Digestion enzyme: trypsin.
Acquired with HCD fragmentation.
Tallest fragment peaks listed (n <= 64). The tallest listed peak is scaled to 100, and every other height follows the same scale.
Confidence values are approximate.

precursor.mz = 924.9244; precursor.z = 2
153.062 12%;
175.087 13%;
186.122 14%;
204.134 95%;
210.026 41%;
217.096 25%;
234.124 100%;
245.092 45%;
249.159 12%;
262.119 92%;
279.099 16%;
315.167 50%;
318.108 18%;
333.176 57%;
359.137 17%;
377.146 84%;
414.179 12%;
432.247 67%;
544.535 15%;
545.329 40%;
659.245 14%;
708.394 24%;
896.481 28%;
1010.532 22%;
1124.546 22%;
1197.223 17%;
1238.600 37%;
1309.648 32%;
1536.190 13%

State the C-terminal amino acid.
That is lysine (K).

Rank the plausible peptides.
NFDYANNNSTYIVEGK
Chance of being right: 0.99

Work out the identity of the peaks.
234.12 a2+
204.13 y2+
262.12 b2+
377.15 b3+
432.25 y4+
333.18 y3+
315.17 y3-H2O+
245.09 b2-NH3+
545.33 y5+
1238.60 y11+
1309.65 y12+
896.48 y8+
708.39 y6+
1124.55 y10+
359.14 b3-H2O+
279.10 DY internal
186.12 y2-H2O+

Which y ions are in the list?
y2, y3, y4, y5, y6, y8, y10, y11 and y12.

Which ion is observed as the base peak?
The peak at m/z 234.124 is the ion a2+, which here means the first 2 residues (NF), charge 1+, minus CO.

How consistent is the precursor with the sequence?
m/z calculated: 924.9236. Resulting error: +0.9 ppm.

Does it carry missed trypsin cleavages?
Missed sites: 0.